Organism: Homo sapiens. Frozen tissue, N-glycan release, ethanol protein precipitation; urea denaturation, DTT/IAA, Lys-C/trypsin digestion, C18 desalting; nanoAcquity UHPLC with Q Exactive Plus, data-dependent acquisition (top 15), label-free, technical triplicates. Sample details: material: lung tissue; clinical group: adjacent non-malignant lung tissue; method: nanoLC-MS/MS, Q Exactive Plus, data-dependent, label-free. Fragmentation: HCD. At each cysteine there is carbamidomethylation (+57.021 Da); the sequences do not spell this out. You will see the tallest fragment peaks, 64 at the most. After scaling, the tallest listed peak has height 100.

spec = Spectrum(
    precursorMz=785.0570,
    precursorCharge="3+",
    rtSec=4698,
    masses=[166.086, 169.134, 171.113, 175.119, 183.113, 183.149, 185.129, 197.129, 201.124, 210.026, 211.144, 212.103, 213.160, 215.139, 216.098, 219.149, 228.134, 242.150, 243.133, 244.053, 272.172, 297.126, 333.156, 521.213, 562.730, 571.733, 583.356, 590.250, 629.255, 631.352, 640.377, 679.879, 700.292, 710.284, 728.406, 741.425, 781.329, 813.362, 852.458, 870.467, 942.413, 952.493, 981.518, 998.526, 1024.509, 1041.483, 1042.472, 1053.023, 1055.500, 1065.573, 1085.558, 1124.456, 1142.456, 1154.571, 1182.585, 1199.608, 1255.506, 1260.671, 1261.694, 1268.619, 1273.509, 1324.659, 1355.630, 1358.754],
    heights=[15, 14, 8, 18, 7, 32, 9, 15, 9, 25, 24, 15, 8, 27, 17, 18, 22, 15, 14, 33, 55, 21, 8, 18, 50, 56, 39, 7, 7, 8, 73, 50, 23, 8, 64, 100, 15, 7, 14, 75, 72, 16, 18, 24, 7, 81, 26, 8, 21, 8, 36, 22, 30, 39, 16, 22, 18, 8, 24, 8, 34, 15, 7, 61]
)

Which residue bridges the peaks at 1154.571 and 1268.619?
Taking the difference yields 114.048, in agreement with asparagine (N), residue mass 114.043.

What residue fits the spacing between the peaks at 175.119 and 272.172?
The spacing comes out at 97.053. That corresponds to proline (P), residue mass 97.053.

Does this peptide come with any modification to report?
Nope.

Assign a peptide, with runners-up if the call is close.
ASAMMHALEVLNSQETGPTLPR (0.99)

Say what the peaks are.
- y1, 175.119
- int(LP-CO), 183.149
- int(AL), 185.129
- int(TL-H2O), 197.129
- int(LP), 211.144
- b3-H2O, 212.103
- int(VL), 213.160
- int(TL), 215.139
- int(SQ), 216.098
- int(LN), 228.134
- int(LE), 243.133
- y2, 272.172
- y5, 583.356
- b6, 629.255
- y6, 640.377
- b7, 700.292
- y7, 741.425
- y8-H2O, 852.458
- y8, 870.467
- b9, 942.413
- y9, 998.526
- b10, 1041.483
- y10, 1085.558
- b11, 1154.571
- y11-NH3, 1182.585
- y11, 1199.608
- b12, 1268.619
- b13, 1355.630

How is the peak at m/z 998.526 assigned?
That's y9 at m/z 998.526, in other words the last 9 residues (QETGPTLPR), charge 1+.